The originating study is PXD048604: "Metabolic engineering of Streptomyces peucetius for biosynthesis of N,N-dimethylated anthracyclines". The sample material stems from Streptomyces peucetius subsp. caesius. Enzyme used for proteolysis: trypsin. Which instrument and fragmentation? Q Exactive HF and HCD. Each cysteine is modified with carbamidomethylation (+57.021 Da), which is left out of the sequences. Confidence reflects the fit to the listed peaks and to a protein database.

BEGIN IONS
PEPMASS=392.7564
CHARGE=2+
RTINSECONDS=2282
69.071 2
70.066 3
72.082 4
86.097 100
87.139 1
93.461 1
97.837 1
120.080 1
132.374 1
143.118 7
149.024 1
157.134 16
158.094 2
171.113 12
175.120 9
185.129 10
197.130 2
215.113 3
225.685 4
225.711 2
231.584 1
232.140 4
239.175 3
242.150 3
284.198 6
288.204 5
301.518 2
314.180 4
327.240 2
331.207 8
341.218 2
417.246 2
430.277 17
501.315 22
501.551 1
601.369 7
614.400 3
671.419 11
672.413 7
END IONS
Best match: LGLAVVGR - 99%
Elemental formula: C35H65N11O9
Theoretical neutral mass: 783.4967 Da
Precursor error: +2.0 ppm
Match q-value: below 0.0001
From protein: histidine kinase (OGH68_12040, A0ABY6I571)
Measured neutral mass: 783.498 Da
Order not shown by the fragments: none
Ions assigned: y1 = 175.120; y2 = 232.140; y3 = 331.207; y4 = 430.277; y5 = 501.315; y6 = 614.400; y7 = 671.419; b2 = 171.113; b3 = 284.198; y1-17 = 158.094; y2-17 = 215.113; y3-17 = 314.180; a2 = 143.118; int. LA-28 = 157.134; int. LA = 185.129; int. GLA = 242.150; int. GLAV = 341.218; Imm-V = 72.082; Imm-L/I = 86.097